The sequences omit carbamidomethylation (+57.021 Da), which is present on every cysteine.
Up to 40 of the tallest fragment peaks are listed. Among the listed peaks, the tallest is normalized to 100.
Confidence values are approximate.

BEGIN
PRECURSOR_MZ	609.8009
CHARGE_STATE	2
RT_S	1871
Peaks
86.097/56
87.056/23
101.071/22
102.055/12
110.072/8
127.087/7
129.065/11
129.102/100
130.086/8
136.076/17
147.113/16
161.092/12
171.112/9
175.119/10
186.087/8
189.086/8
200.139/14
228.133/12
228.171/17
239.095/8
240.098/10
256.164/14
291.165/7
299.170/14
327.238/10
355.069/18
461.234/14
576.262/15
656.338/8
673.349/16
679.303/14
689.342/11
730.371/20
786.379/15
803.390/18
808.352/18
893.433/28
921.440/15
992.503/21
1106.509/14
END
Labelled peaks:
y1-H2O 129.10
imm. L/I 86.10
imm. N 87.06
imm. Q 101.07
y7 803.39
y1 147.11
y5 576.26
y4 461.23
a2 161.09
y6 689.34
y1-NH3 130.09
b2 189.09
Candidate: TSNLNLDAQDK
Confidence: 0.99
Next best: n/a
Modified residues: none; Formula: C49H83N15O21; Mass error: -1.3 ppm; Intensity explained: 45%; Protein's organism: Dreissena polymorpha; Precursor neutral mass: 1217.587 Da

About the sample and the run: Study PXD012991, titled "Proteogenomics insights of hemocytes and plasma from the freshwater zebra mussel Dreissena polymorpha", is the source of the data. Species: Dreissena polymorpha. Proteins were cut into peptides with trypsin. Mass spectrometer: Q Exactive.